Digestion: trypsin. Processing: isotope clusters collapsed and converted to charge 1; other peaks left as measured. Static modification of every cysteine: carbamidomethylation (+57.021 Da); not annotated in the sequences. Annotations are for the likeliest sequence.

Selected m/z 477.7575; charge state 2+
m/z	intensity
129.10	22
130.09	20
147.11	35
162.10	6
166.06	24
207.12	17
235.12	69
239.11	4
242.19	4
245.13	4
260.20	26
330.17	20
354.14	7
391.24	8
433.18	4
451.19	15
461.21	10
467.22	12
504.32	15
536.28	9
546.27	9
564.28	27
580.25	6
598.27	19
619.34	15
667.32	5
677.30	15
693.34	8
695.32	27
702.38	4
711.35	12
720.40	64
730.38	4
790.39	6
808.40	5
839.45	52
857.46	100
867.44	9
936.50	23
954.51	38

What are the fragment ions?
129.10: y1-H2O
130.09: y1-NH3
147.11: y1
207.12: a2
235.12: b2
239.11: int. HT
242.19: y2-H2O
245.13: int. LM
260.20: y2
330.17: int. TDL
354.14: int. HTD
391.24: y3
451.19: b4
461.21: int. TDLM
467.22: int. HTDL
504.32: y4
536.28: a5
546.27: b5-H2O
564.28: b5
667.32: a6
677.30: b6-H2O
695.32: b6
702.38: y6-H2O
720.40: y6
790.39: b7-H2O
808.40: b7
839.45: y7-H2O
857.46: y7
954.51: precursor

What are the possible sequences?
1. PHTDLMLK - near certain, 99%